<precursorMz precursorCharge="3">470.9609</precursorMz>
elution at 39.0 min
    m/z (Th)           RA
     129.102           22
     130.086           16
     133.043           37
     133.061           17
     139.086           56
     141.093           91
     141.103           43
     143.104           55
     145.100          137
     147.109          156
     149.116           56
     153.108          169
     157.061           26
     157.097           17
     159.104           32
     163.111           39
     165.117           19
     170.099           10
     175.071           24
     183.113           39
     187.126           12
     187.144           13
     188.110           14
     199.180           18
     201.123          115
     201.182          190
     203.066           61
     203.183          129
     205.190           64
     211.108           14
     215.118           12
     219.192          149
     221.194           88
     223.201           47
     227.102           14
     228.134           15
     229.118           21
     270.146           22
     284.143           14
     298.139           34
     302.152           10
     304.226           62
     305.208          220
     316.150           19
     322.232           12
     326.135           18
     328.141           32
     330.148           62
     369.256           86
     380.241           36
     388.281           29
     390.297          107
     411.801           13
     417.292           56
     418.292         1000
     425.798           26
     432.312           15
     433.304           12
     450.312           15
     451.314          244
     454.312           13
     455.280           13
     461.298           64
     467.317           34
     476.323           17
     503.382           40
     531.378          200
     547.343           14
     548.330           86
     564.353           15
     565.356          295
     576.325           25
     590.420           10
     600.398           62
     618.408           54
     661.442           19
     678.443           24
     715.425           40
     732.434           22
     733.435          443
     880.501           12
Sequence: [+304.2054]-LISDINK[+304.2054] (0.99)
PTMs: an iTRAQ 8-plex tag on the N-terminus and an iTRAQ 8-plex tag on K7; Monoisotopic mass: 1409.8703 Da; Mass error: -6.7 ppm; Explained intensity: 56%; Backbone bonds with an ion: 6 of 6; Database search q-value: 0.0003; Observed mass: 1409.861 Da
Fragment ions: 175.071 -> SD-CO internal; 183.113 -> IS-H2O internal; 201.123 -> IS internal; 203.066 -> SD internal; 228.134 -> IN internal; 229.118 -> DI internal; 298.139 -> ISD-H2O internal; 305.208 -> tag ion; 316.150 -> ISD internal; 390.297 -> a1; 418.292 -> b1; 433.304 -> y1-H2O; 451.314 -> y1; 503.382 -> a2; 531.378 -> b2; 547.343 -> y2-H2O; 548.330 -> y2-NH3; 565.356 -> y2; 590.420 -> a3; 600.398 -> b3-H2O; 618.408 -> b3; 678.443 -> y3; 715.425 -> b4-H2O; 733.435 -> b4; 880.501 -> y5

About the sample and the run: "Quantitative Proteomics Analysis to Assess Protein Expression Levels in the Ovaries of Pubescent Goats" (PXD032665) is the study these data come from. Organism: Capra hircus. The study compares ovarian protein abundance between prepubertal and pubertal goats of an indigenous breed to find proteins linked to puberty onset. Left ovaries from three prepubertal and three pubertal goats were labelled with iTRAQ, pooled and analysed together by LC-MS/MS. Sample details: strain: Anhui white goat; material: ovary; itraq mix: prepubertal and pubertal ovaries. The digesting enzyme was trypsin. Spectra were acquired on Q Exactive HF.